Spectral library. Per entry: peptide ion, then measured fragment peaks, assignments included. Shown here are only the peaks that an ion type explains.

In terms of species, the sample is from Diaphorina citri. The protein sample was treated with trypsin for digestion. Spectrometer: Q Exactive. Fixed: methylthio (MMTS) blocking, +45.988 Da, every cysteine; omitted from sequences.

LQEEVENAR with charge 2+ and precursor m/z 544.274
add_peak(84.045, 0.06) [immonium E-18] add_peak(86.097, 1.00) [immonium L/I] add_peak(101.071, 0.05) [immonium Q] add_peak(175.119, 0.12) [y1] add_peak(225.124, 0.12) [b2-17] add_peak(242.150, 0.24) [b2] add_peak(360.198, 0.07) [y3] add_peak(478.725, 0.09) [y8-18^2] add_peak(489.242, 0.20) [y4] add_peak(588.312, 0.15) [y5]
add_peak(717.351, 0.18) [y6] add_peak(846.396, 0.53) [y7]
Probability correct: 99%

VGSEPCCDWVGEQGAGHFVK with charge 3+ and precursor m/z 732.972
add_peak(157.097, 0.18) [b2] add_peak(159.091, 0.85) [immonium W] add_peak(226.118, 0.25) [b3-18] add_peak(244.129, 0.24) [b3] add_peak(345.176, 0.13) [a4] add_peak(355.160, 0.23) [b4-18] add_peak(358.202, 0.10) [y7^2] add_peak(373.174, 0.11) [b4] add_peak(393.248, 0.13) [y3] add_peak(511.080, 0.58) [int(PCCD)]
add_peak(530.307, 0.20) [y4] add_peak(587.327, 0.14) [y5] add_peak(697.160, 0.26) [int(PCCDW)] add_peak(715.398, 0.31) [y7] add_peak(826.425, 0.21) [y8-17] add_peak(912.868, 0.39) [y16^2] add_peak(1029.512, 1.00) [y10] add_peak(1128.586, 0.32) [y11] add_peak(1314.659, 0.16) [y12] add_peak(1578.681, 0.12) [y14]
Probability correct: 99%